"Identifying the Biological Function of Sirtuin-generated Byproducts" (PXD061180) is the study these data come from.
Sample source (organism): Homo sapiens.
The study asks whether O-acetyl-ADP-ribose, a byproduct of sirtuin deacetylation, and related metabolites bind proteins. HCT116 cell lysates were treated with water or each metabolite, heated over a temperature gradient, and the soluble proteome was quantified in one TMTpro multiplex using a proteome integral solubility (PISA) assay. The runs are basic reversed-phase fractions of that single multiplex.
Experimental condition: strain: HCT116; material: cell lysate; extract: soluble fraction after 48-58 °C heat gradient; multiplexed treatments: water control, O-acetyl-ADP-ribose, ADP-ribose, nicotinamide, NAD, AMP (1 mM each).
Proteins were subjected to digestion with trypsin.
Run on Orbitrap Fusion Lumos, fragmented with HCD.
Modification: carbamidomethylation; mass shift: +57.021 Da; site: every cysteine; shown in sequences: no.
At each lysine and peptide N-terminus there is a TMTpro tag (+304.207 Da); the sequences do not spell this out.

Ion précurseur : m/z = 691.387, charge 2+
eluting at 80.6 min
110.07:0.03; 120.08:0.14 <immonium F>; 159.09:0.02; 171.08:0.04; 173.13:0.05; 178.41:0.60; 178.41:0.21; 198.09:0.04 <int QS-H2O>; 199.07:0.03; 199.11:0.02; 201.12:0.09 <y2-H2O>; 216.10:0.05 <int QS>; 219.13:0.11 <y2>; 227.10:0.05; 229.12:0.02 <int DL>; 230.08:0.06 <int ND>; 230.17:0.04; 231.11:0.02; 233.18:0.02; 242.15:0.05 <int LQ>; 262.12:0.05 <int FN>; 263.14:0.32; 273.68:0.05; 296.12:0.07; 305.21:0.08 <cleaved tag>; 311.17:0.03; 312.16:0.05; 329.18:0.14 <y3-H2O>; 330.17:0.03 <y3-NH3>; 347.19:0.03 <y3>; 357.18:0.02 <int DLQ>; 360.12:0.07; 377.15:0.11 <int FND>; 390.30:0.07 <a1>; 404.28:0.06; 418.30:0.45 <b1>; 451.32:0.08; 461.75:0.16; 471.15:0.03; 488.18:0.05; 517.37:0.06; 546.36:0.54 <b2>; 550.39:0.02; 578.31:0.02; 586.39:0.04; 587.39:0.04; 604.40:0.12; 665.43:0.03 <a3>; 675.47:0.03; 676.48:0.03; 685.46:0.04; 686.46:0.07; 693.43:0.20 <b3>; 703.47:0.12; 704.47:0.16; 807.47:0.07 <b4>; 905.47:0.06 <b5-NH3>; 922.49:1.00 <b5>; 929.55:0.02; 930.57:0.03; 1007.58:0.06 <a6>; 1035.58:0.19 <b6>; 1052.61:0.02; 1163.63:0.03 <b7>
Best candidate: IQFNDLQSL (confidence 0.99)
Formula: C56[13C]7H101N13[15N]2O19 | Calculated monoisotopic mass: 1380.7574 Da | Explained intensity: 56% | Bond coverage: 7 of 8 | From protein: Importin subunit beta-1 (KPNB1, Q14974) | Protein's organism: Homo sapiens | Peptide ends: one end was not made by the enzyme